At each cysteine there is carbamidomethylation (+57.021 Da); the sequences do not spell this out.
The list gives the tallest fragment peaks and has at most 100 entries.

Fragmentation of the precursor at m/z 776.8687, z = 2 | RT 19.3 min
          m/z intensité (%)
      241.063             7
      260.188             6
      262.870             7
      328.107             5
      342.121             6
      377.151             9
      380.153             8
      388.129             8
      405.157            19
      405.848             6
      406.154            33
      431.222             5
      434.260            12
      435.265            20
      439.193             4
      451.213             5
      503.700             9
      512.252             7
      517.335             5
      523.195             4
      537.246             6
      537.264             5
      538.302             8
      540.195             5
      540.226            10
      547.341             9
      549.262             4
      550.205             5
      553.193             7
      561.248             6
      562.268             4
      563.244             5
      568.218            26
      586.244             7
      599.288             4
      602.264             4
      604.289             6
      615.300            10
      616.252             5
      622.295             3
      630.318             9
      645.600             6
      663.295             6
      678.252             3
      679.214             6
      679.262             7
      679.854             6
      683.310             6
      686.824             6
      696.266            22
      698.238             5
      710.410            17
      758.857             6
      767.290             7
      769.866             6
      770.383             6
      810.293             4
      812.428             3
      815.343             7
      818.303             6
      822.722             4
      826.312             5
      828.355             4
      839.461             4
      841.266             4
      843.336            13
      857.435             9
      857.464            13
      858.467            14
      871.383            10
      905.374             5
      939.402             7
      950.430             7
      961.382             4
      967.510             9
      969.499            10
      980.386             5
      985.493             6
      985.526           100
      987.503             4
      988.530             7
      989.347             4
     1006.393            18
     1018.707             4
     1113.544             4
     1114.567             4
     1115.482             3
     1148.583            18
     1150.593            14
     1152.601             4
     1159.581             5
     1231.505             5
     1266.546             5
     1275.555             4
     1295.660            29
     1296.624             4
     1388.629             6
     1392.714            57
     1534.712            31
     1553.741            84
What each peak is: 434.26: y4 | 547.34: y5 | 710.41: y6 | 857.46: y7 | 985.53: y8 | 1148.58: y9 | 1295.66: y10 | 1392.71: y11 | 405.16: b3 | 568.22: b4 | 696.27: b5 | 843.34: b6 | 1006.39: b7 | 839.46: y7-H2O | 967.51: y8-H2O | 550.21: b4-H2O | 678.25: b5-H2O | 679.26: b5-NH3 | 826.31: b6-NH3 | 1275.56: b10-H2O | 1388.63: b11-H2O | 540.23: a4 | 815.34: a6 | 439.19: internal FYQ | 451.21: internal YLSS | 683.31: internal PFYQF | 858.47: y7 13C
Possible identities:
1) CPFYQFYLSSLK (confidence 0.99)
Elemental formula: C75H105N15O19S | Precursor mass error: -13.1 ppm | Intensity explained: 44% | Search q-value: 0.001 | Taxon: Mus musculus

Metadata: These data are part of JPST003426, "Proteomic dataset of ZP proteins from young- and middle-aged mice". The sample material stems from Mus musculus. The study compares zona pellucida proteins isolated from metaphase II oocytes of young and middle-aged female mice to examine how reproductive aging changes the zona pellucida proteome. Peptides were produced with trypsin as the protease.